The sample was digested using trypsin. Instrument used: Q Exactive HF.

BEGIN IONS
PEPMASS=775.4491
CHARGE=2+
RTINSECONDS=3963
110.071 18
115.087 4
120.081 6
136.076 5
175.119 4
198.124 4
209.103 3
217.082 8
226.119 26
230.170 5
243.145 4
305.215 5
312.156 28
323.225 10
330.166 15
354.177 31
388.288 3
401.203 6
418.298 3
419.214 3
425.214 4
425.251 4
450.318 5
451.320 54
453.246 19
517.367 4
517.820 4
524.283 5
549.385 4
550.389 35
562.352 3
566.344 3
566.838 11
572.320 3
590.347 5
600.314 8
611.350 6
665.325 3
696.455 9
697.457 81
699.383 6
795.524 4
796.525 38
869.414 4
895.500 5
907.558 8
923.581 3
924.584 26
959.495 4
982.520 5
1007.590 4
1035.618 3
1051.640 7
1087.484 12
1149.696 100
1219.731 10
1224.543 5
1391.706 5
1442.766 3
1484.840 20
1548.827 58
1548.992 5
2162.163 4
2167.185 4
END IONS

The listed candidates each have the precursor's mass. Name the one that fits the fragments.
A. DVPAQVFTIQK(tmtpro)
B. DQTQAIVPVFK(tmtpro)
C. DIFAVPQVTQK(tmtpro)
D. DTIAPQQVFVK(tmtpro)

D (DTIAPQQVFVK(tmtpro)). How many b and y ions match? 2 for A, 2 for B, 2 for C and 9 for D.

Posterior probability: 99%
Ions assigned: 451.320 is y1 | 550.389 is y2 | 697.457 is y3 | 796.525 is y4 | 924.584 is y5 | 1149.696 is y7 | 217.082 is b2 | 330.166 is b3 | 401.203 is b4 | 907.558 is y5-NH3 | 1035.618 is y6-NH3 | 566.838 is y7-NH3^2 | 312.156 is b3-H2O | 198.124 is int PQ-CO | 226.119 is int PQ | 354.177 is int PQQ | 425.214 is int APQQ | 453.246 is int PQQV | 600.314 is int PQQVF | 699.383 is int PQQVFV | 120.081 is imm F | 305.215 is tag ion